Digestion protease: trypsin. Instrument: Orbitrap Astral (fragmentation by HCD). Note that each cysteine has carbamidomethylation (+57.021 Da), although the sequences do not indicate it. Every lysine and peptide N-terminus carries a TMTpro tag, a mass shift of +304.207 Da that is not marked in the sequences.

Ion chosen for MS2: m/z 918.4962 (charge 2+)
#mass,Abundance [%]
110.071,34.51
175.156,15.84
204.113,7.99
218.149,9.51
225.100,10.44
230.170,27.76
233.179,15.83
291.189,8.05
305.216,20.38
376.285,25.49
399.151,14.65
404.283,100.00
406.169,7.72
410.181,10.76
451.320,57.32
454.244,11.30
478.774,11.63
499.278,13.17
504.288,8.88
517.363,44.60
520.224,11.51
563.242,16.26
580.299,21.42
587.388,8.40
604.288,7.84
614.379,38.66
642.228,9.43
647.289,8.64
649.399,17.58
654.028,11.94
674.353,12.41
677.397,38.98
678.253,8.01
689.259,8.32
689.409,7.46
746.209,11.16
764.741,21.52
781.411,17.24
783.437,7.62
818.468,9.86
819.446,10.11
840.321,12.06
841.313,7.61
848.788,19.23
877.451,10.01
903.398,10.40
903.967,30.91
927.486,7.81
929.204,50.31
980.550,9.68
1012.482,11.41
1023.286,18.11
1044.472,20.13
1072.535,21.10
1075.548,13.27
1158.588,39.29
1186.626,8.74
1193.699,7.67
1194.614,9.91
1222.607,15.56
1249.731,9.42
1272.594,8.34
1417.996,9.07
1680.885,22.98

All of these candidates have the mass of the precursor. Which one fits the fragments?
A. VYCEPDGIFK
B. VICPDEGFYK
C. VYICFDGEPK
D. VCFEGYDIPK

Option B. Matching the b and y ions to the spectrum gives 2 for A, 9 for B, 2 for C and 2 for D.

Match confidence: 0.99
Fragment assignments:
305.216  cleaved tag
376.285  a1
399.151  internal PDEG
404.283  b1
451.320  y1
517.363  b2
580.299  y7++
614.379  y2
649.399  a3
677.397  b3
818.468  y4
1075.548  b7
1194.614  a8
1222.607  b8